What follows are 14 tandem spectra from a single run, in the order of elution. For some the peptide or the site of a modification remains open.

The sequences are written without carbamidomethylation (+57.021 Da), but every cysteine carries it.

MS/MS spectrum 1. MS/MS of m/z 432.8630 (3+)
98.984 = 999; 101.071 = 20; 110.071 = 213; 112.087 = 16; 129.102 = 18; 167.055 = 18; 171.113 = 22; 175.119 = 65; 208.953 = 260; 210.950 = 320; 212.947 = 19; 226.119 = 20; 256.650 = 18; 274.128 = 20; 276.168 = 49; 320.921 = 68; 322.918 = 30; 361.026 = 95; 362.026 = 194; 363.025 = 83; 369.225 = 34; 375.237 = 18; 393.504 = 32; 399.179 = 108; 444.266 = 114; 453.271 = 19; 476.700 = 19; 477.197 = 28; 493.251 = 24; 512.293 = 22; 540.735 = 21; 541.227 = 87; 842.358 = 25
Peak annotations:
m/z 175.12: y1 +R
m/z 276.17: y2 +T
m/z 375.24: y3 +V
m/z 512.29: y4 +H
m/z 256.65: y4(2+)
m/z 842.36: y6 +S[Phospho]Y
m/z 399.18: y9(3+) +PQQ
m/z 476.70: y7-H2O(2+)
m/z 477.20: y7-NH3(2+)
m/z 540.74: y8-H2O(2+)
m/z 541.23: y8-NH3(2+)
m/z 171.11: a2
m/z 101.07: imm. Q
m/z 110.07: imm. H
m/z 112.09: imm. R-NH3
Potential peptides:
1. TPQQS[Phospho]YHVTR [50%]
2. TPQQSY[Phospho]HVTR [45%]
3. T[Phospho]PQQSYHVTR [5%]
The site of the modification is ambiguous.

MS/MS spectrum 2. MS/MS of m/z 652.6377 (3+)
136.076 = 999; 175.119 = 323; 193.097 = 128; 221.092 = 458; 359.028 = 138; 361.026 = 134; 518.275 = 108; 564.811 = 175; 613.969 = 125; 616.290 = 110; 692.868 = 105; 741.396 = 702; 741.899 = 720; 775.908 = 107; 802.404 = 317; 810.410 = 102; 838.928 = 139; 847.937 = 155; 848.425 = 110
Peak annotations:
m/z 175.12: y1 +R
m/z 564.81: y9(2+)
m/z 692.87: y11(2+) +QQ
m/z 741.40: y12(2+) +P
m/z 221.09: b2 +YG
m/z 775.91: y13-H3PO4(2+)
m/z 847.94: y15-H3PO4(2+)
m/z 193.10: a2
m/z 136.08: imm. Y
m/z 741.90: y12(2+) M+1
Potential peptides:
1. YGSS[Phospho]PQQSRPVEEQKR [90%]

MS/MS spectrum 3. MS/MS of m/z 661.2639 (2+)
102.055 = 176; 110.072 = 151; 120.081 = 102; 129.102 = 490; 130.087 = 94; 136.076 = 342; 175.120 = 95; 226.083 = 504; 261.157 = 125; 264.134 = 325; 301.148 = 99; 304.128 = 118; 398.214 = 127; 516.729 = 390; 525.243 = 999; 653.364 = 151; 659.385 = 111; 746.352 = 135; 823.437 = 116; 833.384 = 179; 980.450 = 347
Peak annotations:
m/z 261.16: y2 +NK
m/z 398.21: y3 +H
m/z 746.35: y6 +SFN
m/z 833.38: y7 +S
m/z 980.45: y8 +F
m/z 129.10: y1-H2O
m/z 130.09: y1-NH3
m/z 525.24: y9-H3PO4(2+)
m/z 110.07: imm. H
m/z 120.08: imm. F
Potential peptides:
1. SSS[Phospho]FSSFNHNK [70%]
2. S[Phospho]SSFSSFNHNK [15%]
3. SS[Phospho]SFSSFNHNK [10%]
The site of the modification is ambiguous.

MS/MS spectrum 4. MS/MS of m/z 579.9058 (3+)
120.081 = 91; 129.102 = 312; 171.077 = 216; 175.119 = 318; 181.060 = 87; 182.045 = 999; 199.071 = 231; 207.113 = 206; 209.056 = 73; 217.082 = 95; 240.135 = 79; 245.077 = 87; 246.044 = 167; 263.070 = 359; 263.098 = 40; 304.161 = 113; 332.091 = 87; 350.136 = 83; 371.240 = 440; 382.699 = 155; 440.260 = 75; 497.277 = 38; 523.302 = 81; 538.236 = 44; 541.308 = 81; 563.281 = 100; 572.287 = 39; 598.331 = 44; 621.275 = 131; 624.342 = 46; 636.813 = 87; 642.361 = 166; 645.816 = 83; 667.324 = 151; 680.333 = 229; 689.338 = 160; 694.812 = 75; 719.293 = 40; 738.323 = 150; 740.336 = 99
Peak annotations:
m/z 175.12: y1 +R
m/z 371.24: y3 +PV
m/z 538.24: y4 +S[Phospho]
m/z 740.34: y6 +TT
m/z 621.28: y10(2+)
m/z 694.81: y11(2+) +F
m/z 738.32: y12(2+) +S
m/z 263.07: b2 +DM[Oxidation]
m/z 440.26: y4-H3PO4
m/z 541.31: y5-H3PO4
m/z 642.36: y6-H3PO4
m/z 572.29: y10-H3PO4(2+)
m/z 645.82: y11-H3PO4(2+)
m/z 689.34: y12-H3PO4(2+)
m/z 199.07: b2-CH4SO
m/z 332.09: b3-H2O
m/z 350.14: internal-SFD
m/z 120.08: imm. F
Potential peptides:
1. DM[Oxidation]SFDEEKTTS[Phospho]PVR [98%]

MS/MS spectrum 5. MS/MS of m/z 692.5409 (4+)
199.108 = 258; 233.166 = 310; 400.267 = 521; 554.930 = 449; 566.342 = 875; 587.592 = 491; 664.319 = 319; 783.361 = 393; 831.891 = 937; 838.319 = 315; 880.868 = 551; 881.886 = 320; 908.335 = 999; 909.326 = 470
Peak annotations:
m/z 400.27: y3 +PKR
m/z 664.32: y5 +PS[Phospho]
m/z 880.87: y14(2+)
m/z 587.59: y14(3+)
m/z 908.34: b8
m/z 566.34: y5-H3PO4
m/z 783.36: y13-H3PO4(2+)
m/z 831.89: y14-H3PO4(2+)
m/z 199.11: internal-PT
Potential peptides:
1. KM[Oxidation]EDSEDGVPTYCSNDMKPS[Phospho]PKR [60%]

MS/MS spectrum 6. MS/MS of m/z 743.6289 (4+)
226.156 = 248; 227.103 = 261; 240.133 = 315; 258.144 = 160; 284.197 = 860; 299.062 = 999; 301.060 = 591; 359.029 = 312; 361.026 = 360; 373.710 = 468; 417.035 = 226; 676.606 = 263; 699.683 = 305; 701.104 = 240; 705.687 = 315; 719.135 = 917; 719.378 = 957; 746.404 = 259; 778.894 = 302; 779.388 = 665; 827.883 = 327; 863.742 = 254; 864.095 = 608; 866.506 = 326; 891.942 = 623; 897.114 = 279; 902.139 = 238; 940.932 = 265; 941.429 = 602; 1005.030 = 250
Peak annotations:
m/z 746.40: y7
m/z 373.71: y7(2+)
m/z 827.88: y15(2+)
m/z 940.93: y17(2+) +PE
m/z 863.74: y23(3+)
m/z 701.10: y25(4+) +IV
m/z 284.20: b3 +VAI
m/z 866.51: b8
m/z 258.14: y2-H2O
m/z 778.89: y15-H3PO4(2+)
m/z 891.94: y17-H3PO4(2+)
m/z 719.14: p-H3PO4(4+)
Potential peptides:
1. VAIVEKPEPKPEPITETEAS[Phospho]PSKASEK [45%]
2. VAIVEKPEPKPEPITET[Phospho]EASPSKASEK [10%]
3. VAIVEKPEPKPEPIT[Phospho]ETEASPSKASEK [5%]
The site of the modification is ambiguous.

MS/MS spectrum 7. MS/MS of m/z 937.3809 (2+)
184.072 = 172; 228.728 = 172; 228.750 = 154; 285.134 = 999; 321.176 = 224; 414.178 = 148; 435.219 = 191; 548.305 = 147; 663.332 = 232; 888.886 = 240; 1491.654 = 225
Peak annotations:
m/z 321.18: y3 +SSK
m/z 435.22: y4 +N
m/z 548.31: y5 +L
m/z 663.33: y6 +D
m/z 285.13: b2 +FH
m/z 414.18: b3 +E
m/z 1491.65: y14-H3PO4
Potential peptides:
1. FHESADDS[Phospho]EIDLNSSK [45%]
2. FHES[Phospho]ADDSEIDLNSSK [45%]
The site of the modification is ambiguous.

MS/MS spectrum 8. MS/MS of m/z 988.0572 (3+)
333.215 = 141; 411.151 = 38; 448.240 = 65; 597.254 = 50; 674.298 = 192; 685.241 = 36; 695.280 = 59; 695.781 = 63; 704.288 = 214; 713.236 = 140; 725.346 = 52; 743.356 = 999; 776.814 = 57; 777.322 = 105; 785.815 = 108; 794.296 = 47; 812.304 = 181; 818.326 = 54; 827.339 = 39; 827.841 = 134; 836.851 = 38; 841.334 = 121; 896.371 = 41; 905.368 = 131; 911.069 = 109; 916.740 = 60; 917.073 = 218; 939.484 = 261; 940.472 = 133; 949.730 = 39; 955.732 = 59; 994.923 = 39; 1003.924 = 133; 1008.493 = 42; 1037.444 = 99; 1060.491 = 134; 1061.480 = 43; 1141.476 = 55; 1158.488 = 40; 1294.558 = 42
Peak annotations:
m/z 333.22: y3 +SVK
m/z 448.24: y4 +D
m/z 841.33: y7 +PS[Phospho]E
m/z 1037.44: y9 +PV
m/z 713.24: b6
m/z 812.30: b7 +V
m/z 1141.48: b10 +IES
m/z 704.29: b12(2+) +HE
m/z 785.82: b13(2+) +Y
m/z 743.36: y7-H3PO4
m/z 939.48: y9-H3PO4
m/z 597.25: y11-H3PO4(2+)
m/z 1294.56: y12-H3PO4
m/z 794.30: b7-H2O
m/z 695.28: b12-H2O(2+)
m/z 776.81: b13-H2O(2+)
m/z 827.34: b14-H2O(2+)
m/z 685.24: a6
m/z 695.78: b12-H2O(2+) M+1
m/z 777.32: b13-H2O(2+) M+1
Potential peptides:
1. EEDDSHVIESHEYTSS[Phospho]PVPS[Phospho]EDSVK [45%]
2. EEDDSHVIES[Phospho]HEYTSSPVPS[Phospho]EDSVK [15%]
3. EEDDSHVIESHEYT[Phospho]SSPVPS[Phospho]EDSVK [15%]
4. EEDDSHVIESHEYTS[Phospho]SPVPS[Phospho]EDSVK [5%]
The site of the modification is ambiguous.

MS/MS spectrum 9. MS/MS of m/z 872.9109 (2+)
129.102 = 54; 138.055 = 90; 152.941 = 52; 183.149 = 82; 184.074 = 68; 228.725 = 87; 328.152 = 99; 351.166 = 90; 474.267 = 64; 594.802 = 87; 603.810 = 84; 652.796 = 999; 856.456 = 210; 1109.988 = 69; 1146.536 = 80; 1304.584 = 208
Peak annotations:
m/z 474.27: y4
m/z 856.46: y8
m/z 1304.58: y12
m/z 652.80: y12(2+)
m/z 328.15: b3 +[Acetyl]-STP
m/z 603.81: y12-H3PO4(2+)
Potential peptides:
1. [Acetyl]-STPIPPSS[Phospho]PPSTPTTR [75%]
2. [Acetyl]-STPIPPS[Phospho]SPPSTPTTR [15%]
The site of the modification is ambiguous.

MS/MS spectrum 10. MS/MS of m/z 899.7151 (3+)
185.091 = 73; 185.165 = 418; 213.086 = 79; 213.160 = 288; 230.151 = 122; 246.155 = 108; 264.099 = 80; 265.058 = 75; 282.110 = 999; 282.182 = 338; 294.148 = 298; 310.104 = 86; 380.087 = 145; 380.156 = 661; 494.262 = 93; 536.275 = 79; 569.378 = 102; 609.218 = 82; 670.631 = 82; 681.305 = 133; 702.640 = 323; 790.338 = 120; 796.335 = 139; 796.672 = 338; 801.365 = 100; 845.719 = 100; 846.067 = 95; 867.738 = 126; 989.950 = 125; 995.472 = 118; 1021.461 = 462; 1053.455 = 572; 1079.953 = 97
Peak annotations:
m/z 294.15: y2 +M[Oxidation]K
m/z 536.28: y4 +EI
m/z 995.47: y8
m/z 1053.46: y18(2+)
m/z 213.16: b2 +LV
m/z 380.16: b3 +S[Phospho]
m/z 230.15: y2-CH4SO
m/z 1021.46: y18-CH4SO(2+)
m/z 282.18: b3-H3PO4
m/z 494.26: b5-H3PO4
m/z 185.17: a2
m/z 185.09: internal-PD-CO
m/z 213.09: internal-PD
m/z 265.06: internal-S[Phospho]P
m/z 380.09: internal-S[Phospho]PD
Potential peptides:
1. LVS[Phospho]PDPDDLEM[Oxidation]GAEHTQTEEIM[Oxidation]K [90%]

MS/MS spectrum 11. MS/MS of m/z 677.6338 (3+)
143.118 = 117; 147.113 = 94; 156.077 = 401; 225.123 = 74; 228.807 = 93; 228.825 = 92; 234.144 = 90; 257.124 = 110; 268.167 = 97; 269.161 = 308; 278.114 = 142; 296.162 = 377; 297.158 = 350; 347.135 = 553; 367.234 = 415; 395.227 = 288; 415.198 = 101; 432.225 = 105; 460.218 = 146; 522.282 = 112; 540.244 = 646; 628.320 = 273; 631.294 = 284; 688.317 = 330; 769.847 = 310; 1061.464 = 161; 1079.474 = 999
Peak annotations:
m/z 156.08: y1 +H
m/z 257.12: y2 +T
m/z 522.28: y4 +KH
m/z 1079.47: y9
m/z 540.24: y9(2+)
m/z 225.12: b2 +[Gln->pyro-Glu]-QL
m/z 296.16: b3 +A
m/z 395.23: b4 +V
m/z 1061.46: y9-H2O
m/z 631.29: y11-H3PO4(2+)
m/z 688.32: y12-H3PO4(2+)
m/z 769.85: y13-H3PO4(2+)
m/z 268.17: a3
m/z 367.23: a4
m/z 278.11: internal-YN
Potential peptides:
1. [Gln->pyro-Glu]-QLAVYNS[Phospho]LPTDDEKHTH [99%]

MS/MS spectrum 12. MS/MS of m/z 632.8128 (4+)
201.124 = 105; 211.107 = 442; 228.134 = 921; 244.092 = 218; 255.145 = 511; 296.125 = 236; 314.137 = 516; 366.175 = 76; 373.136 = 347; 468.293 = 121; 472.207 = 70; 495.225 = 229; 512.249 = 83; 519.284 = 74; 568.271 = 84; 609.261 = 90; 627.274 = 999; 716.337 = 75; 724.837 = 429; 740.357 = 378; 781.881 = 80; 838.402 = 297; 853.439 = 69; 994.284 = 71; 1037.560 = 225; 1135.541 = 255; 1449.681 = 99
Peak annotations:
m/z 255.15: y2 +VH
m/z 512.25: y4 +QE
m/z 627.27: y5 +D
m/z 314.14: y5(2+)
m/z 740.36: y6 +L
m/z 853.44: y7 +L
m/z 228.13: b2 +VQ
m/z 838.40: b15(2+)
m/z 366.18: y3-H2O
m/z 495.23: y4-NH3
m/z 609.26: y5-H2O
m/z 211.11: b2-NH3
m/z 201.12: internal-TV
m/z 244.09: internal-DQ
m/z 373.14: internal-DQE
m/z 472.21: internal-DQEV
Potential peptides:
1. VQPSEKKS[Phospho]PTTVPTDLLDQEVH [50%]
2. VQPSEKKSPTT[Phospho]VPTDLLDQEVH [15%]
3. VQPS[Phospho]EKKSPTTVPTDLLDQEVH [10%]
4. VQPSEKKSPT[Phospho]TVPTDLLDQEVH [5%]
The site of the modification is ambiguous.

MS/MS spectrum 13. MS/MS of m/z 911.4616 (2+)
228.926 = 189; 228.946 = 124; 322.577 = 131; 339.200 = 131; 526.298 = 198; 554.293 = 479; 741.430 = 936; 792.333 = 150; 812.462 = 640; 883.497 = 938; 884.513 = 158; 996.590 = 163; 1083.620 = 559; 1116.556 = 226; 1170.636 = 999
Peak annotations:
m/z 741.43: y7
m/z 812.46: y8 +A
m/z 883.50: y9 +A
m/z 996.59: y10 +L
m/z 1083.62: y11 +S
m/z 1170.64: y12 +S
m/z 554.29: b7-H3PO4
Potential peptides:
1. ASLS[Phospho]GGVSSLAAPISTAPR [55%]
2. AS[Phospho]LSGGVSSLAAPISTAPR [30%]
The site of the modification is ambiguous.

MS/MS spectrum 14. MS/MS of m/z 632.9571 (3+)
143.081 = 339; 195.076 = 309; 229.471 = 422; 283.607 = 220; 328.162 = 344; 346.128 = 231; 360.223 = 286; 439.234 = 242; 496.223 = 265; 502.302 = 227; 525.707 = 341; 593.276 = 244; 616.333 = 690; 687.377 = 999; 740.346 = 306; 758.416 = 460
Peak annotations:
m/z 360.22: y4
m/z 502.30: y6 +AA
m/z 616.33: y7 +N
m/z 687.38: y8 +A
m/z 758.42: y9 +A
m/z 496.22: b5-H3PO4
m/z 593.28: b6-H3PO4
m/z 740.35: b7-H3PO4
m/z 143.08: internal-AA
m/z 328.16: internal-AAAN
m/z 439.23: internal-PPPF
Potential peptides:
1. SMT[Phospho]PPPFETAAANAAAAAK [55%]
2. S[Phospho]MTPPPFETAAANAAAAAK [35%]
The site of the modification is ambiguous.

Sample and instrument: The material is from Caenorhabditis elegans. Experimental condition: material: whole animals, neuronal proteins labelled by TurboID; genotype: pan-neuronal pkc-1(A160E) gain of function; pan-neuronal TurboID; time: young adult; extract: streptavidin-enriched proteins, phosphopeptides. Protease: trypsin. Acquired on Q Exactive HF with HCD.